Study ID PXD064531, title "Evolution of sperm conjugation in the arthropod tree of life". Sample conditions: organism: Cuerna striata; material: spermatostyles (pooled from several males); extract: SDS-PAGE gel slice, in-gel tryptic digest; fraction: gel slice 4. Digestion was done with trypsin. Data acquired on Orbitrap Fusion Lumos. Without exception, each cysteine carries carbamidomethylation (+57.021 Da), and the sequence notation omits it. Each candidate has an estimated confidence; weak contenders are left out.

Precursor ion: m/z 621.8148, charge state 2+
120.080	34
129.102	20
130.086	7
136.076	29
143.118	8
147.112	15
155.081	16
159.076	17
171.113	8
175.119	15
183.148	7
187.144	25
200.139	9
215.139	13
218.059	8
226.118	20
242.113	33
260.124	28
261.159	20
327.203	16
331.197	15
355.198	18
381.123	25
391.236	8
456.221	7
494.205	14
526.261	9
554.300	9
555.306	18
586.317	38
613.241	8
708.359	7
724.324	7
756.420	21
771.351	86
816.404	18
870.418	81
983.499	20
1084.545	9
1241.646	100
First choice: SATLVGCYLMK, 0.99
Molecular formula: C54H91N13O16S2 | Share of listed intensity explained: 54% | Bond coverage: 7 of 10 | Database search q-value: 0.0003 | Order not fixed by the main ion series: S1-A2, G6-C7, L9-M10
Peaks accounted for: 147.11 y1 +K; 391.24 y3 +LM; 554.30 y4 +Y; 771.35 y6 +GC; 870.42 y7 +V; 983.50 y8 +L; 1084.55 y9 +T; 159.08 b2 +SA; 260.12 b3 +T; 129.10 y1-18; 130.09 y1-17; 242.11 b3-18; 355.20 b4-18; 187.14 int. TL-28; 215.14 int. TL; 218.06 int. GC; 381.12 int. GCY; 494.21 int. GCYL; 136.08 immonium Y